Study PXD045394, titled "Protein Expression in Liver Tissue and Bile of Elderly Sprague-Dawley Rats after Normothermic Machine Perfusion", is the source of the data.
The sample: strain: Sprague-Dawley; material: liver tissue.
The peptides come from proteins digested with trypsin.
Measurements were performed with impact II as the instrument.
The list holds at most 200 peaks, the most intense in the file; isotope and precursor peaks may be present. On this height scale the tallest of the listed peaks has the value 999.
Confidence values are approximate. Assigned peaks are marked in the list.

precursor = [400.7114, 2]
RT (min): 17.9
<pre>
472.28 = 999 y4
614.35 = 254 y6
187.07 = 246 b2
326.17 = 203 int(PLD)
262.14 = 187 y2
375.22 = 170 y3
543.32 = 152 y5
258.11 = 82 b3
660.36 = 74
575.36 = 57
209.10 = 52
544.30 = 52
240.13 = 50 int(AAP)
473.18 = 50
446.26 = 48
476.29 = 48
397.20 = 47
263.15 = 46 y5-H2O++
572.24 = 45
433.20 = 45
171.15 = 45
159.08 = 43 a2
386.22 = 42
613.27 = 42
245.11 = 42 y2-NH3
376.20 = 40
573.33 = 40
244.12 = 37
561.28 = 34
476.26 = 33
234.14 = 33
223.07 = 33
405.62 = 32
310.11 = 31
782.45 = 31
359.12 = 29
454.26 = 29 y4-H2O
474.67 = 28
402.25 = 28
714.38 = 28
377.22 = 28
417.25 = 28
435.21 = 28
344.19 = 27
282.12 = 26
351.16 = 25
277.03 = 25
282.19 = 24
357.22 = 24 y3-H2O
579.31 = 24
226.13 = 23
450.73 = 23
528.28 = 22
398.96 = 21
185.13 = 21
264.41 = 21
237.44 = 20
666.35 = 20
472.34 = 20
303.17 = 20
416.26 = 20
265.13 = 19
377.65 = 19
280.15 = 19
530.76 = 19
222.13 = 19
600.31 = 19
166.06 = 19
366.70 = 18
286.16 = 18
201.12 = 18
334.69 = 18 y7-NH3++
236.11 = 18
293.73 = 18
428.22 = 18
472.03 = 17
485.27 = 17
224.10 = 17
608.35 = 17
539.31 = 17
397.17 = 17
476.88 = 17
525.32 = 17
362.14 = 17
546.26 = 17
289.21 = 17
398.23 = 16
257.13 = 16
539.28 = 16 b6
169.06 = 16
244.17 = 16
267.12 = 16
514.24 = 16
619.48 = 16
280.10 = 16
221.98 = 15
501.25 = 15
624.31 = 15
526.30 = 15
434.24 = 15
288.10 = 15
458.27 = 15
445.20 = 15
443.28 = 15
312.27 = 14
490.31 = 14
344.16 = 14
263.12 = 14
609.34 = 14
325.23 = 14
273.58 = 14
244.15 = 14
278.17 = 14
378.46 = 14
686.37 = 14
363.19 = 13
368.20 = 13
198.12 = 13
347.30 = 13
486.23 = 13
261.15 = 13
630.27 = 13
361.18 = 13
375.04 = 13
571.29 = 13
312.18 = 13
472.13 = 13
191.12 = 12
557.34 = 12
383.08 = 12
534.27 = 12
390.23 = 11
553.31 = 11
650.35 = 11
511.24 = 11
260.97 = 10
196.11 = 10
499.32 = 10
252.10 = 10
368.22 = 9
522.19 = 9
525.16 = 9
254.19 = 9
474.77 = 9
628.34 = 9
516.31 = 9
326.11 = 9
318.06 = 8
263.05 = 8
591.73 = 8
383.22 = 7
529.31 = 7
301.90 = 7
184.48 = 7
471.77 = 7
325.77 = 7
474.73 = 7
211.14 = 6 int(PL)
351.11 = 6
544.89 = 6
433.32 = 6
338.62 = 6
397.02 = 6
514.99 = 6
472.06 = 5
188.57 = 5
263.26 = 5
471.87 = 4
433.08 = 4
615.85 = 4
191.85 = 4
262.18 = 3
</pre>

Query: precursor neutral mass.
The m/z less the proton mass (1.00728), all multiplied by 2, is 799.408 Da.

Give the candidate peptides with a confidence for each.
- DAAAPLDK, probability 0.95

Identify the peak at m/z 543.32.
m/z 543.32: y5, the last 5 residues (APLDK), charge 1+.

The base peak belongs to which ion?
That peak, m/z 472.28, is y4: the last 4 residues (PLDK), charge 1+.

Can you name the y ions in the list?
y2, y3, y4, y5 and y6.

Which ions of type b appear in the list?
b2, b3 and b6.